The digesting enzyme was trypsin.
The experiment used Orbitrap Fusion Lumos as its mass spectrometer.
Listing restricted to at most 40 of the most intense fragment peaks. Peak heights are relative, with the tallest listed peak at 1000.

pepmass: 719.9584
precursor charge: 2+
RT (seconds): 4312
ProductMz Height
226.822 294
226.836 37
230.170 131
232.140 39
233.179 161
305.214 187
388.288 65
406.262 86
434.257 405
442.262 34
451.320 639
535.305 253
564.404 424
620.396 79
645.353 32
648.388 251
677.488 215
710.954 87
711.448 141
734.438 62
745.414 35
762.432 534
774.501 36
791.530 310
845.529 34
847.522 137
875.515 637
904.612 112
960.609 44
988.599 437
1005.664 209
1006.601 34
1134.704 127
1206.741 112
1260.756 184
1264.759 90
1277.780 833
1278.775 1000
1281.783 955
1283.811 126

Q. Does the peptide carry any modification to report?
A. Reportable modification: yes; a TMTpro tag on the N-terminus and a TMTpro tag on K7.

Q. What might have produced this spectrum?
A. (tmtpro)-ETLNLLK(tmtpro) - 99%

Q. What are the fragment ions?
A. 305.214 intact tag; 406.262 a1; 434.257 b1; 442.262 int. TLNL; 451.320 y1; 535.305 b2; 564.404 y2; 620.396 a3; 648.388 b3; 677.488 y3; 710.954 parent-H2O^2; 711.448 parent-NH3^2; 734.438 a4; 762.432 b4; 774.501 y4-NH3; 791.530 y4; 847.522 a5; 875.515 b5; 904.612 y5; 960.609 a6; 988.599 b6; 1005.664 y6

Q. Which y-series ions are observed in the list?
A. y1, y2, y3, y4, y5 and y6.

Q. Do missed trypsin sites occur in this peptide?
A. Zero.

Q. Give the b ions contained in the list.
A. b1, b2, b3, b4, b5 and b6.

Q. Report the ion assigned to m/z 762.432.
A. m/z 762.432 represents b4, namely the first 4 residues (ETLN), charge 1+.